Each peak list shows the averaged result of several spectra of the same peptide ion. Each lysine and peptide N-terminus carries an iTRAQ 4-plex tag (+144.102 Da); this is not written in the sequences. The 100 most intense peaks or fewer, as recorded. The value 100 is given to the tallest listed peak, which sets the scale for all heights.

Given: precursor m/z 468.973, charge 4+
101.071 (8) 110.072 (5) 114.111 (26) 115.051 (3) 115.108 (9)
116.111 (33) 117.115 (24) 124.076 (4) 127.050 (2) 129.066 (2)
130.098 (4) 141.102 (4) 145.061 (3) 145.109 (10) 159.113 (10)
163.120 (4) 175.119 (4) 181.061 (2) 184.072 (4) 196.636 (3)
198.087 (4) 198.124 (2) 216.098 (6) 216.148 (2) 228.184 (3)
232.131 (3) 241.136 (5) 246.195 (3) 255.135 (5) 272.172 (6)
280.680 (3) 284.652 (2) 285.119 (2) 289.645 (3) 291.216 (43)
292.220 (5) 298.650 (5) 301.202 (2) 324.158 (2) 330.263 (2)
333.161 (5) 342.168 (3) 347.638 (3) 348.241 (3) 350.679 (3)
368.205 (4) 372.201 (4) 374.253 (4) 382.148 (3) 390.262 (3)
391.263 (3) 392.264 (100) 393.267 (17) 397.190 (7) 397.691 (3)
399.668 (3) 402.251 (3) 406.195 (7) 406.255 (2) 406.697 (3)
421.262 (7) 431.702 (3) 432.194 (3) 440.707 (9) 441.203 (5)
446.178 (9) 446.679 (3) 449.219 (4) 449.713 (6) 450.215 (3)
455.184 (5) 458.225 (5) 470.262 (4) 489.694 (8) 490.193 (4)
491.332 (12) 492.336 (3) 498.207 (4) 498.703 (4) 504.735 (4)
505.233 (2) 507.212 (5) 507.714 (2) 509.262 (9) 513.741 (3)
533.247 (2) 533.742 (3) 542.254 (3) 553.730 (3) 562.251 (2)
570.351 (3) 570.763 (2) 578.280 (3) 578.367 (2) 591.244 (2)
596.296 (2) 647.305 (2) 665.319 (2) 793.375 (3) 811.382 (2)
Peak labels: 291.216 is y1 +K, 392.264 is y2 +T, 196.636 is y2²⁺, 491.332 is y3 +V, 578.367 is y4 +S, 216.148 is b1 +A, 347.638 is b5²⁺, 455.184 is b7²⁺ +SQ, 498.703 is b8²⁺ +S, 591.244 is b10²⁺ +QG, 374.253 is y2-H2O, 280.680 is y4-H2O²⁺, 372.201 is b3-H3PO4, 509.262 is b4-H3PO4, 255.135 is b4-H3PO4²⁺, 596.296 is b5-H3PO4, 298.650 is b5-H3PO4²⁺, 342.168 is b6-H3PO4²⁺, 382.148 is b6-H2O²⁺, 811.382 is b7-H3PO4, 406.195 is b7-H3PO4²⁺, 446.178 is b7-H2O²⁺, 449.713 is b8-H3PO4²⁺, 489.694 is b8-H2O²⁺, 513.741 is b9-H3PO4²⁺, 553.730 is b9-H2O²⁺, 542.254 is b10-H3PO4²⁺, 570.763 is b11-H3PO4²⁺, 115.051 is int GG, 127.050 is int GS-H2O, 145.061 is int GS, 198.087 is int SQ-H2O, 216.098 is int SQ, 101.071 is Imm-Q, 110.072 is Imm-H, 145.109 is intact tag, 114.111 is reporter, 115.108 is reporter, 116.111 is reporter, 117.115 is reporter, 292.220 is y1+i, 393.267 is y2+i, 406.697 is b7-H3PO4²⁺+i, 446.679 is b7-H2O²⁺+i, 450.215 is b8-H3PO4²⁺+i, 490.193 is b8-H2O²⁺+i, 492.336 is y3+i
Best candidate: AS(ph)SHSSQSQGGGSVTK [uncertain]; alternatively ASS(ph)HSSQSQGGGSVTK [uncertain]
Protein match: Prelamin-A/C (Lmna, P48678) | Residues: 402-417

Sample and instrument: Source organism: Mus musculus. Acquired with HCD fragmentation.